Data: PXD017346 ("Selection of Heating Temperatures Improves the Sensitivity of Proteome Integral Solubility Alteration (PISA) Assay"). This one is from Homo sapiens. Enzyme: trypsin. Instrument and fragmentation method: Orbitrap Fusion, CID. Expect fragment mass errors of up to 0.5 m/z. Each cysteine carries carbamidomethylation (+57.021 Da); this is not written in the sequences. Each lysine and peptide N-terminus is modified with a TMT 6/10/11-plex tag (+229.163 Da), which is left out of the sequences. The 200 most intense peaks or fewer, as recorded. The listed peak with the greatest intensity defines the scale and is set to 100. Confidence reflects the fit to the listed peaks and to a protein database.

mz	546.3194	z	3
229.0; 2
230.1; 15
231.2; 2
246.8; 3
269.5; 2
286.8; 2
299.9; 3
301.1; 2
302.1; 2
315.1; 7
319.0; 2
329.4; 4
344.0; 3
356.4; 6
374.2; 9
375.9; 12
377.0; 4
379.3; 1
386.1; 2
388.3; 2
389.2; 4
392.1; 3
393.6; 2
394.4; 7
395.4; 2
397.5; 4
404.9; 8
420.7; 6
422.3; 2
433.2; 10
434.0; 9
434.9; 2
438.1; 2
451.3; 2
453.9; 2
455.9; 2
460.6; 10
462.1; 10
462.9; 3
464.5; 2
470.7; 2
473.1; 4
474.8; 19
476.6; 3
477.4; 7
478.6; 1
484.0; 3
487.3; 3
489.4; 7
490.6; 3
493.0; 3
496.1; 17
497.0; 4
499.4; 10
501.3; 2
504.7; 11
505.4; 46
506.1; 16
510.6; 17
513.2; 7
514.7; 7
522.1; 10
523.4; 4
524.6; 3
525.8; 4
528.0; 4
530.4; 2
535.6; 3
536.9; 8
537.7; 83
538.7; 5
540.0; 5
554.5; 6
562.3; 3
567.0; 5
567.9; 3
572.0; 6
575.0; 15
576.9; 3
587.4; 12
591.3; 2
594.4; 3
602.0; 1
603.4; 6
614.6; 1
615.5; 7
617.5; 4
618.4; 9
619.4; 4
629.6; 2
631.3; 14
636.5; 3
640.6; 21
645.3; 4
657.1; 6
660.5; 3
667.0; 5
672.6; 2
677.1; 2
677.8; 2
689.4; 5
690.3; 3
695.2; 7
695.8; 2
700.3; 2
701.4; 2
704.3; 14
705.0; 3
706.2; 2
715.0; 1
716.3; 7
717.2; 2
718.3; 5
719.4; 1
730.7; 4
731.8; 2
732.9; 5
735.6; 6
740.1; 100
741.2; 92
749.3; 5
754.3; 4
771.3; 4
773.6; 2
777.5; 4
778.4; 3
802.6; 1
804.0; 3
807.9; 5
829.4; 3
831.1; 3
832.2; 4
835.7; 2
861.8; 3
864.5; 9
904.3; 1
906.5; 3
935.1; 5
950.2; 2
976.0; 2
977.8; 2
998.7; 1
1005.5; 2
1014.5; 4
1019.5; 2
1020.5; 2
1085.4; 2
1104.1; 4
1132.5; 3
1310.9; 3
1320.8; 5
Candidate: FQIPPNAELK with a sodium ion in place of a proton (+21.982 Da); the site is not settled
P(correct): 0.30
Alternative assignments: SRM(ox)SAVAAEIK - 0.05
The fragments do not clearly separate these candidates.
Measured neutral mass: 1635.936 Da
Peak annotations, assuming the first: y6(2+) (462.1); a2 (477.4); y2 (489.4); b7(2+) (499.4); b2 (505.4); y7(2+) (510.6); b8(2+) (575.0); b3 (618.4); b3 isotope (619.4); y9(2+) or b9(2+) (631.3); y3 (640.6); y7 (1019.5)